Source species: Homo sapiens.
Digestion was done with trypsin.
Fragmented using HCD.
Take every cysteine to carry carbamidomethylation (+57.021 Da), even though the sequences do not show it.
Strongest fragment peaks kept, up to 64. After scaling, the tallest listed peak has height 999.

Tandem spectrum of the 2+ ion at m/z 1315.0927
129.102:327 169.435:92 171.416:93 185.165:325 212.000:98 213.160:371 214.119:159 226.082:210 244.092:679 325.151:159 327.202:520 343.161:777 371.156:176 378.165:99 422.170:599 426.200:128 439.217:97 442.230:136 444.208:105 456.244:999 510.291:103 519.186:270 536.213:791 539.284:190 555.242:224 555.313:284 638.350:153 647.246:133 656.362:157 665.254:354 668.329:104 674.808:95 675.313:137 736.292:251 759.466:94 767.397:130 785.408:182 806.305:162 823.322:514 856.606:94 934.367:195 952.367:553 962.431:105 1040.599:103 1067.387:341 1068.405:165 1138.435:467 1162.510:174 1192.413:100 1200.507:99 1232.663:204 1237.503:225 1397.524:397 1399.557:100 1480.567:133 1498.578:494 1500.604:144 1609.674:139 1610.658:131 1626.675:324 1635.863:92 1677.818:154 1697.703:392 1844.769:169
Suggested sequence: LVNEVTEFAKTCVADESAENCDK
Estimated confidence: near certain
Close rivals: none
Modifications: only the fixed ones | Calculated monoisotopic mass: 2628.1683 Da | Bonds covered: 19 of 22 | Organism: Homo sapiens | Measured neutral mass: 2628.171 Da | Order taken from the database: L1-V2, C21-K23
What each peak is: 422.170 y3, 536.213 y4, 665.254 y5, 736.292 y6, 823.322 y7, 952.367 y8, 1067.387 y9, 1138.435 y10, 1237.503 y11, 1397.524 y12, 1498.578 y13, 1626.675 y14, 1697.703 y15, 1844.769 y16, 213.160 b2, 327.202 b3, 456.244 b4, 555.313 b5, 656.362 b6, 785.408 b7, 1232.663 b11, 1677.818 b15, 129.102 y1-18, 519.186 y4-17, 647.246 y5-18, 806.305 y7-17, 934.367 y8-18, 1480.567 y13-18, 1200.507 y21-17^2, 439.217 b4-17, 638.350 b6-18, 767.397 b7-18, 185.165 a2, 214.119 int(VN), 226.082 int(NE-18), 244.092 int(NE), 325.151 int(VNE-18), 343.161 int(VNE), 378.165 int(TEF), 442.230 int(VNEV), 444.208 int(NEVT)